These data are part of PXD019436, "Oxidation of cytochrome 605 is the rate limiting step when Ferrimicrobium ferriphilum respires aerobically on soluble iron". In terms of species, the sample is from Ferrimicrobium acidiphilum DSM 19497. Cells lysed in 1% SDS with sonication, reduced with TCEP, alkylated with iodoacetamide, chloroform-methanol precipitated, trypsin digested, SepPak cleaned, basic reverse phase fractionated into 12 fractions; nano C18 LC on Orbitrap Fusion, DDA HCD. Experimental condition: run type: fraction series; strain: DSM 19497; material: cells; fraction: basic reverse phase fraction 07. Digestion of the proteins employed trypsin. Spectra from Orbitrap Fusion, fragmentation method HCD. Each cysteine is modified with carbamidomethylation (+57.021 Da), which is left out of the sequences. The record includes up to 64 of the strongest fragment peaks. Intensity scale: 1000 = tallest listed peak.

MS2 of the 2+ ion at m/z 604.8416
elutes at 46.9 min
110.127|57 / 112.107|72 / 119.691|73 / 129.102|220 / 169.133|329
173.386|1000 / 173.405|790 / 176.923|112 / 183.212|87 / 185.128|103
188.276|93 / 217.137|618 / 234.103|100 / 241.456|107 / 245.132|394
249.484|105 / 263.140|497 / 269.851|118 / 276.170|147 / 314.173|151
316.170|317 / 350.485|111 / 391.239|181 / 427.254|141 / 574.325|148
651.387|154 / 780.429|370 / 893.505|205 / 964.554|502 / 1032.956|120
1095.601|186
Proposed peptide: LMALELFKPF
Certainty: 99%
Modified residues: none; Molecular formula: C60H93N11O13S; Calculated monoisotopic mass: 1207.6675 Da; Precursor error: +0.9 ppm; Intensity explained: 49%; Organism: Ferrimicrobium acidiphilum; Neutral mass: 1207.669 Da; Residues the ladder does not order: L6-F7, P9-F10
Fragment assignments: 185.128 is int AL, 217.137 is a_2, 245.132 is b_2, 263.140 is y_2, 276.170 is int FK, 314.173 is int ALE, 316.170 is b_3, 391.239 is y_3, 427.254 is int ALEL, 651.387 is y_5, 780.429 is y_6, 964.554 is y_8, 1095.601 is y_9